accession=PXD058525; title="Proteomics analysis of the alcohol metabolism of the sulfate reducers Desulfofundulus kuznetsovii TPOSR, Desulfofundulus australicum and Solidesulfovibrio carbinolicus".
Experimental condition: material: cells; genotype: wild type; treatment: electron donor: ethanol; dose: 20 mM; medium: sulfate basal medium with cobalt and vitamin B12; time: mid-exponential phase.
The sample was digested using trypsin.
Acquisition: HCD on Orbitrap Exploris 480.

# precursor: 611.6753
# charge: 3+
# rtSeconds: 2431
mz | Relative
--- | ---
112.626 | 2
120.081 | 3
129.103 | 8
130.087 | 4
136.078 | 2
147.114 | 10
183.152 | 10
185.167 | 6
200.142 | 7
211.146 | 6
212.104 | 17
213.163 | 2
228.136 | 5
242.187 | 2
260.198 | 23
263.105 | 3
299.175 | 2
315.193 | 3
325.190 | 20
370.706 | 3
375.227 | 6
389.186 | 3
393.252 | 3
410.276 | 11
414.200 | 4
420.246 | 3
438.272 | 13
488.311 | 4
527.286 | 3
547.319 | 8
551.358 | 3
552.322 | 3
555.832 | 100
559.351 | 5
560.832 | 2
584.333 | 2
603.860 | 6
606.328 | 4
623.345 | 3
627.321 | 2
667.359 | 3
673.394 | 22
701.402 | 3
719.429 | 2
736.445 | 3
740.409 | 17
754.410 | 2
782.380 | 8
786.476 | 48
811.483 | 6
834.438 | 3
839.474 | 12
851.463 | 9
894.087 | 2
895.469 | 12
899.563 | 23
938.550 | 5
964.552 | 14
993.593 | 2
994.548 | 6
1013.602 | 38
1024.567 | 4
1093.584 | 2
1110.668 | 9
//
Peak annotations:
b7: 740.409
b8: 839.474
y7: 895.469
y1: 147.114
y15-H2O 2+: 851.463
y6: 782.380
y1-H2O: 129.103
a8: 811.483
y8: 994.548
b9: 938.550
y1-NH3: 130.087
y5: 667.359
imm F: 120.081
b7 2+: 370.706
b8 2+: 420.246
y3-H2O: 389.186
y9: 1093.584
Call: LRDIGGQVVIDFIEMK (confidence 0.90)
Modified residues: none
Elemental formula: C82H137N21O24S
Precursor error: +9.5 ppm
Intensity explained: 20%
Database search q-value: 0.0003
Protein: Ribonuclease G (C3Y92_07700, A0A4P6I5T2)
Position in protein: 347-362
Probable second peptide in the scan: LPNILNALDIK, charge 2, m/z 612.38; its peaks: b2 211.146, y2 260.198, b3 325.190, y3 375.227, b4 438.272, y4 488.311, b5 551.358, y5 559.351, y6 673.394, b7 736.445, y7 786.476, y8 899.563, b9 964.552, y9 1013.602